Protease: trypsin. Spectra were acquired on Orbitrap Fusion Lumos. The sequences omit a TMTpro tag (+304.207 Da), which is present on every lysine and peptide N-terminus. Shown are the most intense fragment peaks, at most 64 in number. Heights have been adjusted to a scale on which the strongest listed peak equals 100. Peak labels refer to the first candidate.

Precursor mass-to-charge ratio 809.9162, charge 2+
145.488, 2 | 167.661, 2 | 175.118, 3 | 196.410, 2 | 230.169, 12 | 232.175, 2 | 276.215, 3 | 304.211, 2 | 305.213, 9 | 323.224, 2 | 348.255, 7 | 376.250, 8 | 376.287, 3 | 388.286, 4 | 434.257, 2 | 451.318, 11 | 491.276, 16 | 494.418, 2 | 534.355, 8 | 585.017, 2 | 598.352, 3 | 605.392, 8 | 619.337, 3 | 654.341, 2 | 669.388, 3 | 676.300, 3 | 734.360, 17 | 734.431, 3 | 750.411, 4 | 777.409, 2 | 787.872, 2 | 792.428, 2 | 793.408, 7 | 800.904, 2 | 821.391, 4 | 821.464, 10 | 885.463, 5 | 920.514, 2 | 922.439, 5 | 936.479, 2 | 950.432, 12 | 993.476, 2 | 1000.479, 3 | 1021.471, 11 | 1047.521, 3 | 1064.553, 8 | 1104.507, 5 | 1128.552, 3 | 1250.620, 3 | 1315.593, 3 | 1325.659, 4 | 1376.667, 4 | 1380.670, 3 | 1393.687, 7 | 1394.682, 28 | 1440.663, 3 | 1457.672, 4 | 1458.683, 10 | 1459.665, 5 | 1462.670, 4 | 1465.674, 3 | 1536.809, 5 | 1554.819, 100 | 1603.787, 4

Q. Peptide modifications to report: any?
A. Yes - oxidation on M8.

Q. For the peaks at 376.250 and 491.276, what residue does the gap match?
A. Measured gap 115.026 versus residue mass 115.027: a match to aspartate (D).

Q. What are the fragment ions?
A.
451.318 → y1 +K
598.352 → y2 +M[+15.9949]
669.388 → y3 +A
885.463 → y5 +SE
1000.479 → y6 +D
1128.552 → y7 +Q
376.250 → b1 +A
491.276 → b2 +D
619.337 → b3 +Q
734.360 → b4 +D
821.391 → b5 +S
950.432 → b6 +E
1021.471 → b7 +A
534.355 → y2-CH4SO
605.392 → y3-CH4SO
734.431 → y4-CH4SO
821.464 → y5-CH4SO
1064.553 → y7-CH4SO
1104.507 → b8-CH4SO
348.255 → a1
922.439 → a6
993.476 → a7
800.904 → prec-H2O 2+
305.213 → intact tag

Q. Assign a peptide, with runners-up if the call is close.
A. ADQDSEAM[+15.9949]K [0.99]

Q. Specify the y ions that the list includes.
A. y1, y2, y3, y5, y6 and y7.

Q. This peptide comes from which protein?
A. Talin-1 (Tln1, P26039), residues 2446 to 2454; the same sequence is also encoded elsewhere (other genes: 1).